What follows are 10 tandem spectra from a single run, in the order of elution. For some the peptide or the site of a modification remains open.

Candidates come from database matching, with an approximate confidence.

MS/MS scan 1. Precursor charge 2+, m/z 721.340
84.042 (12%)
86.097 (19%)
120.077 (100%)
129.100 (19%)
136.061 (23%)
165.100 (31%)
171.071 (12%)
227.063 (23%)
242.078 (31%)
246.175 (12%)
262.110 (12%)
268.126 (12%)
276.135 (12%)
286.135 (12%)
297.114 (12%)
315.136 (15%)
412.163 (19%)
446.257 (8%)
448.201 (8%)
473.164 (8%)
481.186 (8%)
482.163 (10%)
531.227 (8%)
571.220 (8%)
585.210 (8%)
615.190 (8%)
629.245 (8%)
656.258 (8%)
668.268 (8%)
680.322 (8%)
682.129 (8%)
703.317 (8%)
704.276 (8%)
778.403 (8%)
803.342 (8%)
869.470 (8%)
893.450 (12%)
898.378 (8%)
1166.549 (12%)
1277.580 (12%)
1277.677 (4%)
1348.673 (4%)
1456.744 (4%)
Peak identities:
- y2 +VK, 246.175
- y4 +EA, 446.257
- y7 +FNA, 778.403
- y8 +D, 893.450
- y11 +DGT, 1166.549
- b2 +FQ, 276.135
- y1-H2O, 129.100
- b5-H2O, 531.227
- b12-H2O, 1277.580
- a1, 120.077
- E-H2O immonium, 84.042
Best hit: FQDGTDFNAEAVK [fairly confident]
Monoisotopic mass: 1440.6521 Da
Bond coverage: 5 of 12
Neutral mass: 1440.665 Da

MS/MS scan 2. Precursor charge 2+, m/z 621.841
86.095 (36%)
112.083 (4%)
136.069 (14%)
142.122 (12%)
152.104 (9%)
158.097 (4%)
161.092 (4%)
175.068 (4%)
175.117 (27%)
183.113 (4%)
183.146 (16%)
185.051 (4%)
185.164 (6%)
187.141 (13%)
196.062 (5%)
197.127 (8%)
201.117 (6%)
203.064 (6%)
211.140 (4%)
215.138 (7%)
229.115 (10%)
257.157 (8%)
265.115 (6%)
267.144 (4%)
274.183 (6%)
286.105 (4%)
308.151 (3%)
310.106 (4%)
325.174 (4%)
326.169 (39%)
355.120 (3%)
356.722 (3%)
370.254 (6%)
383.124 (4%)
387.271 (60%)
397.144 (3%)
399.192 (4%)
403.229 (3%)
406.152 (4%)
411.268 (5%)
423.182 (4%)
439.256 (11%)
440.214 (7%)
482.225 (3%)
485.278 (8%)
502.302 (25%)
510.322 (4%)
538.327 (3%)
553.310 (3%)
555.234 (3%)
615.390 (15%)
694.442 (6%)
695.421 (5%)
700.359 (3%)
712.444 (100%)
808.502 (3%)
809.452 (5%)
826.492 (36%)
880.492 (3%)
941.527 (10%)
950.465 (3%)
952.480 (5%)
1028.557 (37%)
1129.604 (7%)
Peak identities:
- y1 +R, 175.117
- y2 +V, 274.183
- y3 +L, 387.271
- y4 +D, 502.302
- y5 +I, 615.390
- y6 +P, 712.444
- y6++, 356.722
- y7 +N, 826.492
- y8 +D, 941.527
- y9 +S, 1028.557
- y10 +T, 1129.604
- b2 +LT, 215.138
- y1-NH3, 158.097
- y2-NH3, 257.157
- y3-NH3, 370.254
- y4-NH3, 485.278
- y6-H2O, 694.442
- y6-NH3, 695.421
- y7-H2O, 808.502
- y7-NH3, 809.452
- b2-H2O, 197.127
- b4-H2O, 399.192
- b9-NH3, 952.480
- a2, 187.141
- int(SD), 203.064
- int(PID), 326.169
- int(PIDL), 439.256
- int(DNPI), 440.214
- int(PIDLV), 538.327
- L/I immonium, 86.095
Best hit: LTSDNPIDLVR [confident]
Monoisotopic mass: 1241.6616 Da
Bond coverage: 10 of 10
Neutral mass: 1241.667 Da

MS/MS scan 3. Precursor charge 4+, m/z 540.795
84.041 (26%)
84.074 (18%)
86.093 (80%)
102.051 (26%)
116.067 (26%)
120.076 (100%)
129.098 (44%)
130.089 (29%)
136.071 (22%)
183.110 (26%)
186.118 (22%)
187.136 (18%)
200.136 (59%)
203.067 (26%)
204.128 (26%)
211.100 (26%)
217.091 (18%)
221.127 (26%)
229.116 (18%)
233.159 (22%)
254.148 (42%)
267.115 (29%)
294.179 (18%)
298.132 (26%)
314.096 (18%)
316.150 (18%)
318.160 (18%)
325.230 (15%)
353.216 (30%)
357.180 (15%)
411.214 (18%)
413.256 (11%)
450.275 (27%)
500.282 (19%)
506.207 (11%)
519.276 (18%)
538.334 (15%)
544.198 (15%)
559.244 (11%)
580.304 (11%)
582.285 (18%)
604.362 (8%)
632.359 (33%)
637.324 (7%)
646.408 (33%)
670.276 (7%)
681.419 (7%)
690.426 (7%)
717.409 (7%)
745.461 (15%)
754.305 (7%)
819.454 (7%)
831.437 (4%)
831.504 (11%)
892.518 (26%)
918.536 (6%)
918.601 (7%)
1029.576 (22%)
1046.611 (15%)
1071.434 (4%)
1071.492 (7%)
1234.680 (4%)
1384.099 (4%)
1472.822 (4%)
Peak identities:
- y2 +FK, 294.179
- y4 +GV, 450.275
- y6 +PV, 646.408
- y8 +GK, 831.504
- y9 +S, 918.536
- y10 +Q, 1046.611
- b3 +NLE, 357.180
- b5 +SD, 559.244
- y1-NH3, 130.089
- y10-NH3, 1029.576
- b2-NH3, 211.100
- b6-H2O, 670.276
- a2, 200.136
- int(PVG), 254.148
- int(KPV), 325.230
- int(PVGV), 353.216
Best hit: NLESDETLLVQSGKPVGVFK [fairly confident]
Monoisotopic mass: 2159.1474 Da
Bond coverage: 8 of 19
Neutral mass: 2159.151 Da

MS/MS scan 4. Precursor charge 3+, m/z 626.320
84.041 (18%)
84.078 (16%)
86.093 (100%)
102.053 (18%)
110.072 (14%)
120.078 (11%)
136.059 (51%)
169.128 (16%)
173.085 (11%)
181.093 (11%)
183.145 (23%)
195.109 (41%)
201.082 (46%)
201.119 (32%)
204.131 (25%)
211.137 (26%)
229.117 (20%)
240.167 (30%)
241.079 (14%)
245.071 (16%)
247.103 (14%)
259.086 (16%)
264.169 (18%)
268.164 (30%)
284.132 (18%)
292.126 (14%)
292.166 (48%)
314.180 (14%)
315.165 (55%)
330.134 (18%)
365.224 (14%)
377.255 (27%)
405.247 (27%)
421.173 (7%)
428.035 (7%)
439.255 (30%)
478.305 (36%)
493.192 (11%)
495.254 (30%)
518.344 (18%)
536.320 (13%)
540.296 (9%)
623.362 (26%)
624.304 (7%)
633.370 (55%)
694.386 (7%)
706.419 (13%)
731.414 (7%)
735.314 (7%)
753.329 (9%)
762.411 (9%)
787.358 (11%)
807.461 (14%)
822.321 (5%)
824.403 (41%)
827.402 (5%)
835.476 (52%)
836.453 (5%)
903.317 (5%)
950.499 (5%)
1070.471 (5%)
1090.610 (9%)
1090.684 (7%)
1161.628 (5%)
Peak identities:
- y4, 536.320
- y5 +S, 623.362
- y6 +A, 694.386
- y7 +L, 807.461
- y10 +PAD, 1090.610
- y11 +A, 1161.628
- b2 +DI, 229.117
- b7, 787.358
- b10 +PAD, 1070.471
- a2, 201.119
- K-NH3 immonium, 84.078
- E immonium, 102.053
- F immonium, 120.078
Best hit: DIEDDKAPADLASTFLR [fairly confident]
Monoisotopic mass: 1875.9214 Da
Bond coverage: 7 of 16
Neutral mass: 1875.938 Da

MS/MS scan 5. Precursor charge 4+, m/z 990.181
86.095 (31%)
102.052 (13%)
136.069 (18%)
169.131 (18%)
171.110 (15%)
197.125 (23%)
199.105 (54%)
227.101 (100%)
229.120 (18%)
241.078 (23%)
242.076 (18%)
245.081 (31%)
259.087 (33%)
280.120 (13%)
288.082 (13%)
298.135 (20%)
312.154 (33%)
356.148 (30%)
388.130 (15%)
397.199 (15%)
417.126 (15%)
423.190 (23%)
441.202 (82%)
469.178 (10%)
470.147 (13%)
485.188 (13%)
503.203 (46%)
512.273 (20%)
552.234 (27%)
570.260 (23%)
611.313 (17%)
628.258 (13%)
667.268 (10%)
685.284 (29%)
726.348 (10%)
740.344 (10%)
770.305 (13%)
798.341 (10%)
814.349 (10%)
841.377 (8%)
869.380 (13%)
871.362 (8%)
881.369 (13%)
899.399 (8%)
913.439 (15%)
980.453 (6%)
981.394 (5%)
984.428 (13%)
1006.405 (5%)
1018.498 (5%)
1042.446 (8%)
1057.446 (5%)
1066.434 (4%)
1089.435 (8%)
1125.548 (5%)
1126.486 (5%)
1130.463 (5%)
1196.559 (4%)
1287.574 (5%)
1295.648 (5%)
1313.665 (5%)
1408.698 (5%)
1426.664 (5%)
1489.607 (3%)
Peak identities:
- y4, 503.203
- b2 +VA, 171.110
- b4 +EP, 397.199
- b6 +VD, 611.313
- b7 +E, 740.344
- b8 +E, 869.380
- b9 +D, 984.428
- b13, 1426.664
- y2-H2O, 259.087
- y3-H2O, 388.130
- y4-H2O, 485.188
- b13-H2O, 1408.698
- int(GDD), 288.082
- int(AEP), 298.135
- int(PVD), 312.154
- int(EPE), 356.148
- int(EGDD), 417.126
- int(EPVD), 441.202
- L/I immonium, 86.095
- E immonium, 102.052
Best hit: VAEPVDEEDLDTIDGSAAEGDDEIAPEVDVDDEPEEE [tentative]
Neutral mass: 3956.695 Da

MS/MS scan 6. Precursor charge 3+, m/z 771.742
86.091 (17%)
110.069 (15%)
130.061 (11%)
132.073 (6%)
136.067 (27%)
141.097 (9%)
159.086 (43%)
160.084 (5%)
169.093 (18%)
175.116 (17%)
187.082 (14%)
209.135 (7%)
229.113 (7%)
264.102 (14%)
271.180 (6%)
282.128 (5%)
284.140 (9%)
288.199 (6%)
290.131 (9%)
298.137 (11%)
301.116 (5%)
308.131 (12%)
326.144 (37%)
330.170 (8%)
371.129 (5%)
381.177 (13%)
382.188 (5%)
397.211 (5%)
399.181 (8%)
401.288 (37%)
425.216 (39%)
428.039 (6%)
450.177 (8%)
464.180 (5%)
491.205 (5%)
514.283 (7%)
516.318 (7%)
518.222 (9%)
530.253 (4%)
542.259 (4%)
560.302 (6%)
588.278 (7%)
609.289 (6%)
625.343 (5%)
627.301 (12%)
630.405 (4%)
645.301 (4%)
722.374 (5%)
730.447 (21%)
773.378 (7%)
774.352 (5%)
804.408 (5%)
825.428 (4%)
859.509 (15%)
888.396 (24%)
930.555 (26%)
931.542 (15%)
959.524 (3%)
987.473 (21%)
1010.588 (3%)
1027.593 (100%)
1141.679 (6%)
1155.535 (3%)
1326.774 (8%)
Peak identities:
- y1 +R, 175.116
- y2 +I, 288.199
- y3 +L, 401.288
- y4 +D, 516.318
- y6 +TL, 730.447
- y7 +E, 859.509
- y8 +A, 930.555
- y9 +P, 1027.593
- y9++, 514.283
- y11 +WL, 1326.774
- b3 +STH, 326.144
- b4 +V, 425.216
- b5 +Y, 588.278
- b6 +G, 645.301
- b7 +Q, 773.378
- b8 +D, 888.396
- b9 +V, 987.473
- y2-NH3, 271.180
- y9-NH3, 1010.588
- b3-H2O, 308.131
- b6-H2O, 627.301
- b10-H2O, 1155.535
- int(PAE), 298.137
- int(GQD), 301.116
- int(TLD), 330.170
- int(YGQD), 464.180
- H immonium, 110.069
Best hit: STHVYGQDVWLPAETLDLIR [confident]
Monoisotopic mass: 2312.1801 Da
Bond coverage: 15 of 19
Neutral mass: 2312.204 Da

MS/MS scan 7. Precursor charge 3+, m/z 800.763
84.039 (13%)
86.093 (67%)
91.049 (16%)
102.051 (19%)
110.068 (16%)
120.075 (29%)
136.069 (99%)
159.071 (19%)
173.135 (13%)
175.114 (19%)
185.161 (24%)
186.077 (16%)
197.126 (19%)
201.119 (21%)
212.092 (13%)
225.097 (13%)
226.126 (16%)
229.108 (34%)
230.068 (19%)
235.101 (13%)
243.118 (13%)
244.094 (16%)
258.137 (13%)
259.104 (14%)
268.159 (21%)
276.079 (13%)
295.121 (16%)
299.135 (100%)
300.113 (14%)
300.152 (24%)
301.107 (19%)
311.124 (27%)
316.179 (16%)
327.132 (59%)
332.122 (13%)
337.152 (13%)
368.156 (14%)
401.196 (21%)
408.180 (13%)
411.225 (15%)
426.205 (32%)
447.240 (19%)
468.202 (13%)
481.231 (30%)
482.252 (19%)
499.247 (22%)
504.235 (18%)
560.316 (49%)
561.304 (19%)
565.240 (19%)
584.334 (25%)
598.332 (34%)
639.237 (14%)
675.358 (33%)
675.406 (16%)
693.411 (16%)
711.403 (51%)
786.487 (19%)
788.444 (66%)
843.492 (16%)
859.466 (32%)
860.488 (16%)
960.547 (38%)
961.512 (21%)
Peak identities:
- y1 +R, 175.114
- y4 +NSA, 447.240
- y5 +I, 560.316
- y6 +D, 675.358
- y7 +I, 788.444
- y8 +A, 859.466
- y9 +T, 960.547
- b6, 499.247
- b8 +IV, 711.403
- b6-H2O, 481.231
- b8-H2O, 693.411
- int(PSGG), 299.135
- int(AID), 300.152
Best hit: LPSGGSIVIDSTEALTAIDINSAR [fairly confident]
Monoisotopic mass: 2399.2544 Da
Bond coverage: 9 of 23
Neutral mass: 2399.267 Da

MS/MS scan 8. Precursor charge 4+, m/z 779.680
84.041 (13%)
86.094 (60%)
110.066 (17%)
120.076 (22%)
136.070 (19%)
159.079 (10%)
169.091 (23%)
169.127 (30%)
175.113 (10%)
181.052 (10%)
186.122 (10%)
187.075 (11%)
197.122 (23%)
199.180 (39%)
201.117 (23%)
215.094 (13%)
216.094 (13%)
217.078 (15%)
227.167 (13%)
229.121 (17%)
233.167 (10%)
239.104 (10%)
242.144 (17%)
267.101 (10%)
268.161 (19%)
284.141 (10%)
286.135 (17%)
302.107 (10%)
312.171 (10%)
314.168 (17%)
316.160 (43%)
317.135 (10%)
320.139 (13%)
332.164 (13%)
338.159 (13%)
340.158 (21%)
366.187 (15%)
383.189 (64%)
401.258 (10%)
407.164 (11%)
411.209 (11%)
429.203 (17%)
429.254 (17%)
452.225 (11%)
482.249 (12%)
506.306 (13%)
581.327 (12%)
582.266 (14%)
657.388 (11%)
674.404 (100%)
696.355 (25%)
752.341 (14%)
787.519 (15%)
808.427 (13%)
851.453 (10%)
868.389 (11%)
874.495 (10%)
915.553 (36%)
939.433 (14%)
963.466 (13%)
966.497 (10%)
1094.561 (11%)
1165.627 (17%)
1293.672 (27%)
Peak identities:
- y1 +R, 175.113
- y4 +FLA, 506.306
- y6 +PA, 674.404
- y7 +L, 787.519
- y8 +Q, 915.553
- b2 +II, 227.167
- b7, 808.427
- b9 +AS, 966.497
- b10 +Q, 1094.561
- b11 +A, 1165.627
- b12 +Q, 1293.672
- y2-NH3, 229.121
- y6-NH3, 657.388
- a2, 199.180
- int(DVV), 314.168
- int(VHE), 366.187
- int(DVVD), 429.203
- int(LPAF), 429.254
- int(PVADVV), 581.327
- L/I immonium, 86.094
Best hit: IITDVHEASQAQPVADVVDVIQLPAFLAR [fairly confident]
Monoisotopic mass: 3114.6713 Da
Bond coverage: 11 of 28
Neutral mass: 3114.691 Da

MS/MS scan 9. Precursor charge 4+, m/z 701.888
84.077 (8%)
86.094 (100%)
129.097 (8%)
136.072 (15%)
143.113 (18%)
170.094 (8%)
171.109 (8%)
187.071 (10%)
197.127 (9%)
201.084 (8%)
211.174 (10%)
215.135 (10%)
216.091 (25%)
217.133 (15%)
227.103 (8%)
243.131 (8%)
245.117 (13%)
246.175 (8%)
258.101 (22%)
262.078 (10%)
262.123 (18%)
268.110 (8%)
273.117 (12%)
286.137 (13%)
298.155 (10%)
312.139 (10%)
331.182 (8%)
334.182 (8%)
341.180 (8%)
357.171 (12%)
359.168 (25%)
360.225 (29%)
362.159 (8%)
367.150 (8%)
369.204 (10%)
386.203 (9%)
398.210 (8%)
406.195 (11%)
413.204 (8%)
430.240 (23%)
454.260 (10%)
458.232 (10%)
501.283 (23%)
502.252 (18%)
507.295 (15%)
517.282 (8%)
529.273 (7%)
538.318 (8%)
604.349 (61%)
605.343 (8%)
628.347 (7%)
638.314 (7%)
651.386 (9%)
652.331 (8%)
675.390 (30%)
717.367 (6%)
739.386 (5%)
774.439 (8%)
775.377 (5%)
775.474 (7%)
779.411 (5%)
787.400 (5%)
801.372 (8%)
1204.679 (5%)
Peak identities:
- y2 +VK, 246.175
- y4 +GG, 360.225
- y5 +F, 507.295
- y6 +P, 604.349
- y7 +A, 675.390
- y8 +V, 774.439
- y12, 1204.679
- b3 +VGE, 286.137
- b4 +A, 357.171
- b8-H2O, 801.372
- int(FGG), 262.123
- int(NTG), 273.117
- int(YGI), 334.182
- int(PFGG), 359.168
- int(GINT), 386.203
- int(LEY), 406.195
- L/I immonium, 86.094
- y6 isotope, 605.343
Best hit: VGEALEYGIIGINTGIISTEVAPFGGVK [fairly confident]
Monoisotopic mass: 2803.5008 Da
Bond coverage: 9 of 27
Neutral mass: 2803.523 Da

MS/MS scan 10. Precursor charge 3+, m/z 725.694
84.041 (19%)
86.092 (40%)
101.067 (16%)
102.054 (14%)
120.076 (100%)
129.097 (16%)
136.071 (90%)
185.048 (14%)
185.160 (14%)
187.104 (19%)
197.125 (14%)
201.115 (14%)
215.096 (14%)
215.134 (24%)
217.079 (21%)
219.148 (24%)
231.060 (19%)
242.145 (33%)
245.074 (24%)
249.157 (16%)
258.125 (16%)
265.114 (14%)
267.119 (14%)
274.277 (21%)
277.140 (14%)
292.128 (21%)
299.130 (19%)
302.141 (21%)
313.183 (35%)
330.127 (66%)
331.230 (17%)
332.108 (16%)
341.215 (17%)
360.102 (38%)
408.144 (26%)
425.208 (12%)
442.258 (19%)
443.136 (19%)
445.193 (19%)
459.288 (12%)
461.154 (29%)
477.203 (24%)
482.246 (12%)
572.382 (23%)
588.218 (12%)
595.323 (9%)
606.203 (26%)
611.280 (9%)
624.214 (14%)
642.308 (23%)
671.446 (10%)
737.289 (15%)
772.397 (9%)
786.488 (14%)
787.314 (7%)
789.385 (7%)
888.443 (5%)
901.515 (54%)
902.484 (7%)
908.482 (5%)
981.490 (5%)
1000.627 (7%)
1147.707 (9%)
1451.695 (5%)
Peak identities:
- y3 +AIK, 331.230
- y4 +Q, 459.288
- y5 +I, 572.382
- y6 +V, 671.446
- y7 +D, 786.488
- y8 +D, 901.515
- b2 +IT, 215.134
- b4 +DD, 445.193
- b6 +EY, 737.289
- y4-NH3, 442.258
- b2-H2O, 197.125
- E immonium, 102.054
Best hit: ITDDEYYQFVDDVIQAIK [confident]
Monoisotopic mass: 2174.0419 Da
Bond coverage: 9 of 17
Neutral mass: 2174.060 Da

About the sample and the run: Phosphoproteomic-style LC-MS/MS runs of what is probably Klebsiella pneumoniae, with peptides enriched by hydroxy acid-modified metal oxide chromatography (HAMMOC). Runs include enriched samples, a precipitate fraction and a magA-labelled sample set, each in duplicate. The enzyme used for digestion was trypsin.